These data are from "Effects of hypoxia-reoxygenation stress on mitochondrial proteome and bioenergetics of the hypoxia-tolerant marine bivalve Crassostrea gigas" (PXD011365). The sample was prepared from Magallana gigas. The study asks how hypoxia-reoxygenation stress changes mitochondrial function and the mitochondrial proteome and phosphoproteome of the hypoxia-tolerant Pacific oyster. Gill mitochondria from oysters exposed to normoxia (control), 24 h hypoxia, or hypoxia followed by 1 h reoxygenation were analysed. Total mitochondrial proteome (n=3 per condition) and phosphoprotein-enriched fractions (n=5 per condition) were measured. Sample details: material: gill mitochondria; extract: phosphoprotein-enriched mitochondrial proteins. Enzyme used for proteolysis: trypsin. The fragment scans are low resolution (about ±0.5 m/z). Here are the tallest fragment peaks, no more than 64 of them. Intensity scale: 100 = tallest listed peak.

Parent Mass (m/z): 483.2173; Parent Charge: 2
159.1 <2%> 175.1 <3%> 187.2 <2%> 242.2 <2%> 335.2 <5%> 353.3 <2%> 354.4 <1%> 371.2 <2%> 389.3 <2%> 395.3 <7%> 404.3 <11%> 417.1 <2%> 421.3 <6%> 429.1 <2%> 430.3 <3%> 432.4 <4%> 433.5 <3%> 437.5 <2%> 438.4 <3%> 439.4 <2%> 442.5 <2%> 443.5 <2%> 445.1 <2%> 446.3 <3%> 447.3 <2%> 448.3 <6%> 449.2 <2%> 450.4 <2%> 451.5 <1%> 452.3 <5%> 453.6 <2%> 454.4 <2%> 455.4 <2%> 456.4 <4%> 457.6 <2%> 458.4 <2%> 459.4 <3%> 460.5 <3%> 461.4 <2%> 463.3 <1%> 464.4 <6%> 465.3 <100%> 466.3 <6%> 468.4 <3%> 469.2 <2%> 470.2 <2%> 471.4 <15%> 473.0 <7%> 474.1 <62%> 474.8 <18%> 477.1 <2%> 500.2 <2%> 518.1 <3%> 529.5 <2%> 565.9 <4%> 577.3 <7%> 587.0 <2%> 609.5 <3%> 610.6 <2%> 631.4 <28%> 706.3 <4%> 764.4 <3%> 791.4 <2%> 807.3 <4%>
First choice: GTTEEIC(cam)R (prob. 90%)
Share of listed intensity explained: 35%
Precursor neutral mass: 964.420 Da
Peak assignments: 474.1 = p-H2O++; 631.4 = b6; 404.3 = y6++; 577.3 = y4; 448.3 = y3; 335.2 = y2; 706.3 = y5; 807.3 = y6; 175.1 = y1; 430.3 = y3-H2O; 791.4 = b7; 159.1 = b2; 389.3 = b4; 449.2 = y3 isotope